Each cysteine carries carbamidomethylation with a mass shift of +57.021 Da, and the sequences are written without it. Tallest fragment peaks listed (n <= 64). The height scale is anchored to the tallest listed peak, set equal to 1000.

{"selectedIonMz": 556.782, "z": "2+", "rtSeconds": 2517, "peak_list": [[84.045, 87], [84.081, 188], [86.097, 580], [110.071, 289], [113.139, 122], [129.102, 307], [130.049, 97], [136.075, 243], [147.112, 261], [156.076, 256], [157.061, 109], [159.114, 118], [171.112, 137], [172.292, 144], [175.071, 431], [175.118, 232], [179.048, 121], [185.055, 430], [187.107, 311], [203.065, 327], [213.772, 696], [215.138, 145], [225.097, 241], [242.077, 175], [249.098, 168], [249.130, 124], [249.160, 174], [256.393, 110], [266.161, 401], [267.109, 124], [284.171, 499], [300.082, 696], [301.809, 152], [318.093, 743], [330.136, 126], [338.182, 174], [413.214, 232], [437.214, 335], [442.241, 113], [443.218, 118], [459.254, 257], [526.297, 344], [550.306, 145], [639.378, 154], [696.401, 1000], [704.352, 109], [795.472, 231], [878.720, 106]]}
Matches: {"DSDVGLLEHK": "99%"}
Formula: C47H77N13O18 | Calculated mass: 1111.5510 Da | Explained intensity: 60% | Bond coverage: 8 of 9 | Species: Mus musculus | Neutral mass: 1111.549 Da
Matched peaks:
- y(6), 696.401
- b(3), 318.093
- b(3)-H2O, 300.082
- immonium L/I, 86.097
- y(2), 284.171
- a(2), 175.071
- b(2)-H2O, 185.055
- y(2)-H2O, 266.161
- y(4), 526.297
- b(2), 203.065
- y(1)-H2O, 129.102
- immonium H, 110.071
- y(1), 147.112
- y(3), 413.214
- y(7), 795.472
- immonium K-NH3, 84.081
- internal-EH-H2O, 249.098
- y(5), 639.378
- internal-GL, 171.112
- internal-EH, 267.109
- immonium E-H2O, 84.045

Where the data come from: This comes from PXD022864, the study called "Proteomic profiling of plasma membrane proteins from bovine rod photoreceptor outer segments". The study covers Bos taurus and Mus musculus. Proteins were subjected to digestion with trypsin. How were the spectra acquired? On Q Exactive HF, using HCD.